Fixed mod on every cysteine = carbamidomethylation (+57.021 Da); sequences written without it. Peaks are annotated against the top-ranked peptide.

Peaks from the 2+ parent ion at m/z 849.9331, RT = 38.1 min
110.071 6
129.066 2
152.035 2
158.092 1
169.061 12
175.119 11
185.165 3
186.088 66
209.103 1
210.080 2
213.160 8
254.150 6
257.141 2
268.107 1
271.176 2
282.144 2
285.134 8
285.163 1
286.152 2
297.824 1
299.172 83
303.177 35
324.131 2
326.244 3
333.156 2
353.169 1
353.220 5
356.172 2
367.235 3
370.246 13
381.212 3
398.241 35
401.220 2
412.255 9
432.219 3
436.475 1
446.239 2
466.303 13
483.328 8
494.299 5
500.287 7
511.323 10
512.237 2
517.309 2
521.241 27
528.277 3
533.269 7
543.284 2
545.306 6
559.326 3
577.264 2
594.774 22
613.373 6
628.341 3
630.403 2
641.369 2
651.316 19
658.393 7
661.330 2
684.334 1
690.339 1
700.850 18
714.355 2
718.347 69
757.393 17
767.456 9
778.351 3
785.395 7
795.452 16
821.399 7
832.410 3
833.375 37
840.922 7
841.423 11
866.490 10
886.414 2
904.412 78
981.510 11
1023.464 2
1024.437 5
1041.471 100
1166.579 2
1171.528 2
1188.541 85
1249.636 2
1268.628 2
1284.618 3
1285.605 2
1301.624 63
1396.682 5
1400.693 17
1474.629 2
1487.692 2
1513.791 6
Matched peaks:
175.119 → y1
303.177 → y2
432.219 → y3
533.269 → y4
661.330 → y5
718.347 → y6
833.375 → y7
904.412 → y8
1041.471 → y9
521.241 → y9++
1188.541 → y10
594.774 → y10++
1301.624 → y11
651.316 → y11++
1400.693 → y12
700.850 → y12++
1513.791 → y13
757.393 → y13++
186.088 → b2
299.172 → b3
398.241 → b4
511.323 → b5
658.393 → b6
795.452 → b7
866.490 → b8
981.510 → b9
1396.682 → b13
286.152 → y2-NH3
1023.464 → y9-H2O
1024.437 → y9-NH3
512.237 → y9-H2O++
169.061 → b2-NH3
282.144 → b3-NH3
381.212 → b4-NH3
494.299 → b5-NH3
641.369 → b6-NH3
1249.636 → b12-H2O
690.339 → b13-NH3++
158.092 → a2
271.176 → a3
370.246 → a4
483.328 → a5
767.456 → a7
840.922 → p-H2O++
841.423 → p-NH3++
185.165 → LV-CO internal
209.103 → HA internal
213.160 → LV internal
257.141 → FH-CO internal
285.134 → FH internal
324.131 → HAD internal
326.244 → LVL internal
356.172 → FHA internal
110.071 → imm H
Ranking:
- GQLVLFHADGQTEQR	confident, 99%
Modifications: none
Theoretical neutral mass: 1697.8485 Da
Precursor error: +1.8 ppm
Bond coverage: 13 of 14
Source protein: N-acetylglucosamine-1-phosphodiester alpha-N-acetylglucosaminidase (NAGPA, Q9UK23)
Residues: 249-263
Protein's organism: Homo sapiens
Stretches of unproven order: G1-Q2

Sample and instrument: Sampled organism(s): Homo sapiens. Proteins were subjected to digestion with trypsin. Which fragmentation method? HCD.